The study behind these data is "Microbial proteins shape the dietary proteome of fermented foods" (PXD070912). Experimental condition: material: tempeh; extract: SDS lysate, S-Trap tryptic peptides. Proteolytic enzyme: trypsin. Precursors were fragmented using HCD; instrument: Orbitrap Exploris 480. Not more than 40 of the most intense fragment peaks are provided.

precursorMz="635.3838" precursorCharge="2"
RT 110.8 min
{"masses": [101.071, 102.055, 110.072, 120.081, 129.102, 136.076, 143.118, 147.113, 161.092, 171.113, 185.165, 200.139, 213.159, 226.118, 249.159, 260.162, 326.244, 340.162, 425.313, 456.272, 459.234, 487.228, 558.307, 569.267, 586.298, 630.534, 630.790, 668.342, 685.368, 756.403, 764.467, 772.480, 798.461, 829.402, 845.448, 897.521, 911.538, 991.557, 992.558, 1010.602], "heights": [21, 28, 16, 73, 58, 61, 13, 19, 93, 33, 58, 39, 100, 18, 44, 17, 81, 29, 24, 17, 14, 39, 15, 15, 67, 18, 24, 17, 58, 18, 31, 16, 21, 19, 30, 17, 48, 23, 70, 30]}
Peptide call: VLIVPQNFVVAA
Conf.: firm
PTMs: none
Elemental formula: C61H100N14O15
Monoisotopic mass: 1268.7493 Da
Precursor mass error: +3.0 ppm
Explained intensity: 60%
Bond coverage: 7 of 11
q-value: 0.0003
Fragment matches:
mz,ion
161.092,y2
260.162,y3
845.448,y8
213.159,b2
326.244,b3
425.313,b4
764.467,b7
911.538,b8
1010.602,b9
185.165,a2
143.118,internal VA-28
171.113,internal VA
226.118,internal PQ
340.162,internal PQN
487.228,internal PQNF
586.298,internal PQNFV
685.368,internal PQNFVV
101.071,imm(Q)
120.081,imm(F)